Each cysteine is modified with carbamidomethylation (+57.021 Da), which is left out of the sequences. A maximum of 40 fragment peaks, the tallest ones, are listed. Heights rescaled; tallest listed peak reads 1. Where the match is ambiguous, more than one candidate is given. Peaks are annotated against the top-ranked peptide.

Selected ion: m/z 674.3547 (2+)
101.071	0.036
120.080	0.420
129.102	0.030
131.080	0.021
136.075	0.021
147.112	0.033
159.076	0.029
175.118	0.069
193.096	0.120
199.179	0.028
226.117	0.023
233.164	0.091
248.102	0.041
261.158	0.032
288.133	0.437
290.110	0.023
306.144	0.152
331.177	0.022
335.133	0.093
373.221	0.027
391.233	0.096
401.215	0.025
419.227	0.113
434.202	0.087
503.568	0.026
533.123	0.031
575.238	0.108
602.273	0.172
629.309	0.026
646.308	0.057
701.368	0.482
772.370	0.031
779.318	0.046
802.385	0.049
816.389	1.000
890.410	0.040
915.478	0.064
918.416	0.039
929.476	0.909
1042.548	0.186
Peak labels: 175.118 [y1]; 701.368 [y6]; 816.389 [y7]; 929.476 [y8]; 1042.548 [y9]; 159.076 [b2]; 306.144 [b3]; 419.227 [b4]; 288.133 [b3-H2O]; 401.215 [b4-H2O]; 131.080 [a2]; 391.233 [a4]; 233.164 [internal-FL-CO]; 261.158 [internal-FL]; 101.071 [Q immonium]; 120.080 [F immonium]
Plausible peptides:
- GTFLIDGNQNLR [99%]
Elemental formula: C58H94N18O19
Precursor error: +0.4 ppm
Matched intensity: 77%
Cleavages seen: 6 of 11

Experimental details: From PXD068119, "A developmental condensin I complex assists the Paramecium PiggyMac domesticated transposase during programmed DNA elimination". Organism: Paramecium tetraurelia. The study asks how the Paramecium PiggyMac (Pgm) domesticated transposase and its PgmL partners are targeted during programmed DNA elimination. Proximity labelling proteomes of Pgm and PgmL4a revealed condensin I subunits, and immunoprecipitations of a developmental condensin tested its physical links to the cleavage machinery. Digestion of the proteins employed trypsin. The data come from timsTOF Pro 2.